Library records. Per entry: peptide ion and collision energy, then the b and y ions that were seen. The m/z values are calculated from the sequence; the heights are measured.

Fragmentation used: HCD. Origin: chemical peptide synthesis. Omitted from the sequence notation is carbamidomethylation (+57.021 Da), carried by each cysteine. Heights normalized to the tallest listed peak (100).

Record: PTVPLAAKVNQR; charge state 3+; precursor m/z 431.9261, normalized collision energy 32
1) (498.801, 100) y9++
2) (516.289, 23) y4
3) (786.458, 23) y7
4) (548.335, 17) y10++
5) (199.108, 15) b2
6) (715.421, 15) y6
7) (644.384, 13) y5
8) (393.733, 12) y7++
9) (417.220, 12) y3
10) (450.275, 12) y8++
11) (996.595, 10) y9
12) (175.119, 9) y1
13) (899.542, 7) y8
14) (598.859, 6) y11++
15) (298.176, 4) b3
16) (358.214, 4) y6++
17) (322.696, 4) y5++
18) (303.178, 2) y2
19) (395.229, 2) b4
20) (579.350, 2) b6
21) (508.313, 2) b5

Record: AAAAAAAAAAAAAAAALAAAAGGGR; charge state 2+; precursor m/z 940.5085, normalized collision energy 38
1) (427.230, 100) b6
2) (498.267, 99) b7
3) (356.193, 86) b5
4) (569.304, 77) b8
5) (285.156, 62) b4
6) (640.341, 51) b9
7) (1098.601, 45) y14
8) (1169.639, 45) y15
9) (214.119, 44) b3
10) (1240.676, 40) y16
11) (1311.713, 39) y17
12) (1027.564, 35) y13
13) (956.527, 33) y12
14) (711.378, 32) b10
15) (1382.750, 27) y18
16) (885.490, 23) y11
17) (814.453, 20) y10
18) (782.416, 18) b11
19) (630.332, 18) y8
20) (175.119, 15) y1
21) (1453.787, 14) y19
22) (559.295, 13) y7
23) (743.416, 13) y9
24) (143.081, 11) b2
25) (417.220, 10) y5
26) (1524.824, 10) y20
27) (346.183, 10) y4
28) (488.258, 9) y6
29) (853.453, 7) b12
30) (289.162, 4) y3
31) (1595.861, 3) y21
32) (924.490, 3) b13

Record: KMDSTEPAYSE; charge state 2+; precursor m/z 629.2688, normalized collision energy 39
1) (235.092, 100) y2
2) (148.060, 75) y1
3) (692.292, 41) b6
4) (860.382, 29) b8
5) (375.170, 10) b3
6) (566.246, 6) y5
7) (398.156, 6) y3
8) (563.249, 5) b5
9) (1023.445, 3) b9
10) (462.202, 3) b4
11) (260.143, 3) b2
12) (789.345, 2) b7

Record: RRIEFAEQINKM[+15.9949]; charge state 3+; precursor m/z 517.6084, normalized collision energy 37
1) (515.775, 100) b8++
2) (451.746, 57) b7++
3) (629.339, 44) b10++
4) (166.053, 43) y1
5) (693.386, 17) b11++
6) (572.317, 16) b9++
7) (294.148, 9) y2
8) (387.224, 9) b6++
9) (1030.543, 8) b8
10) (278.172, 7) b4++
11) (702.405, 5) b5
12) (902.484, 4) b7
13) (408.191, 3) y3
14) (157.108, 3) b2++
15) (555.336, 2) b4
16) (351.706, 2) b5++

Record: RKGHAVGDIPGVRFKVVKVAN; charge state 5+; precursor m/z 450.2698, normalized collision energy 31
1) (411.222, 100) b8++
2) (657.406, 20) y12++
3) (467.764, 18) b9++
4) (438.607, 17) y12+++
5) (325.198, 16) b6++
6) (275.664, 12) b5++
7) (608.880, 11) y11++
8) (530.330, 7) y5
9) (649.389, 7) b6
10) (133.061, 7) y1
11) (240.146, 6) b4++
12) (431.261, 6) y4
13) (821.438, 6) b8
14) (479.284, 5) b4
15) (353.709, 4) b7++
16) (550.321, 4) b5
17) (274.484, 3) b8+++
18) (204.098, 2) y2
19) (629.398, 1) y6
20) (580.369, 1) y10++
21) (303.166, 1) y3
22) (540.314, 1) b15+++
23) (799.972, 1) y15++
24) (934.522, 1) b9
25) (315.203, 1) y6++
26) (285.203, 1) b2
27) (448.593, 1) b13+++
28) (809.968, 1) b15++
29) (606.360, 1) b17+++
30) (757.493, 1) y7
31) (342.225, 1) b3
32) (476.301, 1) y13+++
33) (379.250, 1) y7++
34) (265.668, 1) y5++
35) (516.291, 1) b10++
36) (143.105, 1) b2++
37) (530.835, 1) y9++
38) (302.192, 1) y8+++

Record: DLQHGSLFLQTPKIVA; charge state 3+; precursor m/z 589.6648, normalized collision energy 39
1) (898.442, 100) b8
2) (751.373, 98) b7
3) (638.289, 73) b6
4) (527.355, 59) y5
5) (494.236, 33) b4
6) (1011.526, 25) b9
7) (189.123, 23) y2
8) (628.403, 20) y6
9) (1139.584, 15) b10
10) (430.302, 12) y4
11) (1240.632, 12) b11
12) (229.118, 12) b2
13) (357.177, 8) b3
14) (756.461, 7) y7
15) (449.725, 7) b8++
16) (789.936, 7) b14++
17) (264.181, 6) y5++
18) (302.207, 4) y3
19) (869.545, 4) y8
20) (620.820, 3) b11++
21) (376.190, 3) b7++
22) (276.132, 2) b5++
23) (319.648, 2) b6++

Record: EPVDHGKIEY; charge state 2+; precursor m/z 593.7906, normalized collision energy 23
1) (182.081, 100) y1
2) (529.269, 99) y9++
3) (503.254, 97) b9++
4) (746.383, 50) y6
5) (609.324, 49) y5
6) (876.457, 40) b8
7) (311.124, 37) y2
8) (480.743, 37) y8++
9) (861.410, 35) y7
10) (424.208, 18) y3
11) (960.479, 17) y8
12) (373.695, 16) y6++
13) (763.373, 15) b7
14) (431.209, 14) y7++
15) (578.257, 14) b5
16) (441.198, 11) b4
17) (227.103, 10) b2
18) (438.732, 8) b8++
19) (552.303, 5) y4

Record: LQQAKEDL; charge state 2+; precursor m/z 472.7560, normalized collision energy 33
1) (242.150, 100) b2
2) (504.266, 79) y4
3) (407.209, 75) b7++
4) (575.304, 73) y5
5) (703.362, 59) y6
6) (132.102, 38) y1
7) (813.410, 26) b7
8) (247.129, 18) y2
9) (370.208, 12) b3
10) (831.421, 11) y7
11) (416.214, 8) y7++
12) (376.171, 6) y3
13) (698.383, 5) b6

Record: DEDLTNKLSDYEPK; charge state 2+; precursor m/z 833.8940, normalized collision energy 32
1) (244.166, 100) y2
2) (360.104, 43) b3
3) (851.415, 20) y7
4) (536.271, 19) y4
5) (738.330, 16) y6
6) (1194.600, 14) y10
7) (245.077, 14) b2
8) (1093.552, 12) y9
9) (1131.516, 11) b10
10) (929.457, 8) b8
11) (654.346, 8) y11++
12) (979.509, 8) y8
13) (147.113, 8) y1
14) (711.859, 8) y12++
15) (1423.622, 7) b12
16) (473.188, 6) b4
17) (574.235, 6) b5
18) (776.380, 6) y13++
19) (597.804, 4) y10++
20) (816.373, 4) b7
21) (651.298, 4) y5
22) (373.208, 3) y3
23) (1016.490, 3) b9
24) (1307.684, 2) y11
25) (1294.580, 2) b11
26) (688.278, 2) b6
27) (1422.711, 2) y12
28) (547.280, 1) y9++
29) (566.262, 1) b10++
30) (490.258, 1) y8++

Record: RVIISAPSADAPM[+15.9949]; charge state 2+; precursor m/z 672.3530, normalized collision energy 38
1) (263.106, 100) y2
2) (1010.563, 51) b10
3) (166.053, 18) y1
4) (640.414, 9) b6
5) (1081.600, 8) b11
6) (334.143, 4) y3
7) (569.377, 3) b5
8) (482.345, 3) b4
9) (369.261, 2) b3
10) (824.499, 1) b8
11) (895.536, 1) b9
12) (256.177, 1) b2
13) (704.292, 1) y7
14) (449.170, 1) y4
15) (412.753, 1) b8++
16) (320.711, 1) b6++
17) (737.467, 1) b7
18) (520.207, 1) y5
19) (505.785, 1) b10++

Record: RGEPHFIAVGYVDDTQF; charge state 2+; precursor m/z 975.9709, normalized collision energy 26
1) (1007.542, 100) b9
2) (893.431, 85) b16++
3) (837.437, 74) b7
4) (778.878, 59) b14++
5) (829.402, 54) b15++
6) (908.474, 47) b8
7) (724.353, 39) b6
8) (343.172, 36) b3
9) (721.365, 29) b13++
10) (1227.627, 28) b11
11) (1326.695, 28) b12
12) (614.317, 28) b11++
13) (577.284, 25) b5
14) (294.145, 24) y2
15) (532.785, 22) b10++
16) (944.400, 22) y8
17) (663.851, 21) b12++
18) (1556.749, 18) b14
19) (1114.505, 18) y10
20) (1064.564, 18) b10
21) (1043.468, 15) y9
22) (1441.722, 11) b13
23) (1657.797, 10) b15
24) (395.193, 9) y3
25) (625.246, 9) y5
26) (1608.769, 8) y14
27) (454.741, 8) b8++
28) (887.378, 7) y7
29) (504.275, 6) b9++
30) (214.130, 2) b2